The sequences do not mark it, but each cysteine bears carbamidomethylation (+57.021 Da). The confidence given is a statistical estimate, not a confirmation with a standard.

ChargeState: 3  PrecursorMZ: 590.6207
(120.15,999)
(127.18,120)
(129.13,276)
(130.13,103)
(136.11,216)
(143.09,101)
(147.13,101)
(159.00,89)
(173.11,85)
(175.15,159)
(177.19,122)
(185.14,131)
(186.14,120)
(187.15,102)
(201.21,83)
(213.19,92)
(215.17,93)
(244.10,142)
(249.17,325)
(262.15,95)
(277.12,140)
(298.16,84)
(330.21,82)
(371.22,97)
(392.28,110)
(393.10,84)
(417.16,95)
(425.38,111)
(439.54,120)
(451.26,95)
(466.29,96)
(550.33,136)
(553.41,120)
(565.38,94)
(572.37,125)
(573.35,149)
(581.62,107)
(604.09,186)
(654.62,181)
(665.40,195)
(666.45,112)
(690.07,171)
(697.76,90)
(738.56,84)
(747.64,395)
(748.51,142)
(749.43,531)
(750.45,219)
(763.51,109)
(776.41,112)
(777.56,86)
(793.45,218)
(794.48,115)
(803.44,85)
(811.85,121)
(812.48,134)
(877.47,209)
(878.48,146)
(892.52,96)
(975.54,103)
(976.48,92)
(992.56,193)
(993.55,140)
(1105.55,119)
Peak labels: 175.15 -> y1 +R, 565.38 -> y4 +WGF, 749.43 -> y6 +PS, 877.47 -> y7 +K, 439.54 -> y7²⁺, 992.56 -> y8 +D, 1105.55 -> y9 +L, 553.41 -> y9²⁺, 604.09 -> y10²⁺ +T, 654.62 -> y11²⁺ +T, 690.07 -> y12²⁺ +A, 747.64 -> y13²⁺ +D, 811.85 -> y14²⁺ +E, 277.12 -> b2 +FE, 392.28 -> b3 +D, 665.40 -> b6 +ATT, 975.54 -> y8-NH3, 249.17 -> a2, 120.15 -> imm(F), 159.00 -> imm(W), 666.45 -> b6 isotope, 750.45 -> y6 isotope, 878.48 -> y7 isotope, 993.55 -> y8 isotope
Sequence: FEDATTLDKPSWGFR
Confidence: firm, 99%
Elemental formula: C81H116N20O25
Monoisotopic mass: 1768.8420 Da
Mass error: -1.0 ppm
Intensity explained: 53%
Cleavages seen: 11 of 14

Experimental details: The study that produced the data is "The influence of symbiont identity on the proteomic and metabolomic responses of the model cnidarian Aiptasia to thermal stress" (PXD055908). This one is from Exaiptasia diaphana. Conditions of this sample: material: host tissue fraction (symbionts removed). Protease used: trypsin. MS2 spectra: HCD, acquired on Orbitrap Fusion Lumos. Fragments were measured at unit resolution, so match them within 0.5 m/z.